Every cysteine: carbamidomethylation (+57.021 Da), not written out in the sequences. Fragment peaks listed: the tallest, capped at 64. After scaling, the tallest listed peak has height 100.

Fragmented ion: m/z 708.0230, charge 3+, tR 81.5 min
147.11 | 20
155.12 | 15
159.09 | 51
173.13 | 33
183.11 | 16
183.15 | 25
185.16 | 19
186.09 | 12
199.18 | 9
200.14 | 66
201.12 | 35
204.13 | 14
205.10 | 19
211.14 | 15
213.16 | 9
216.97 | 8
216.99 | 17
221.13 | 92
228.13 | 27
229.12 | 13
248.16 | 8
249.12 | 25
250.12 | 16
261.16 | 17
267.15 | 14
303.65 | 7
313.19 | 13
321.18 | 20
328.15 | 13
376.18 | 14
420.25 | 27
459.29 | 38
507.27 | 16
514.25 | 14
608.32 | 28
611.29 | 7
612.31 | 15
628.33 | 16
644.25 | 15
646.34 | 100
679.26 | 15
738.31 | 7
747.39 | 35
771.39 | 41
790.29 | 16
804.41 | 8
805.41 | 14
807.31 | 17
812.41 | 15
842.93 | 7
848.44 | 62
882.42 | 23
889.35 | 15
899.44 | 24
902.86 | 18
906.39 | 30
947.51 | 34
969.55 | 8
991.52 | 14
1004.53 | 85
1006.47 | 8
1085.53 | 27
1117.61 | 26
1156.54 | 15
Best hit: NIDGDEYVVIGVTTPETATK - 0.99
Mods: none
Calculated mass: 2121.0477 Da
Intensity explained: 41%
Backbone bonds with an ion: 13 of 19
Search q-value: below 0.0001
Protein match: 5'-nucleotidase C-terminal domain-containing protein (IGS65_002255, A0AAX1K3E7)
Species: Streptococcus mutans
Order not shown by the fragments: N1-I2, D3-E6, P15-E16, T17-A18
Fragment matches:
y1+	147.11
y2+	248.16
y4+	420.25
y6+	646.34
y7+	747.39
y8+	848.44
y9+	947.51
y10+	1004.53
y11+	1117.61
b2+	228.13
b6+	644.25
b7+	807.31
b8+	906.39
y6-H2O+	628.33
b7-NH3+	790.29
b8-NH3+	889.35
a2+	200.14
internal TPE	328.15

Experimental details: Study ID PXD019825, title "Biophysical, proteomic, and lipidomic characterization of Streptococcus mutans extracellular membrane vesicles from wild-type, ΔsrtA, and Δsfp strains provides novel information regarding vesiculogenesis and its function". This sample is of Streptococcus mutans serotype C origin. Experimental condition: material: cytoplasmic membrane; medium: Terleckyj defined medium; genotype: srtA deletion. Protease: trypsin. Instrument | Q Exactive HF.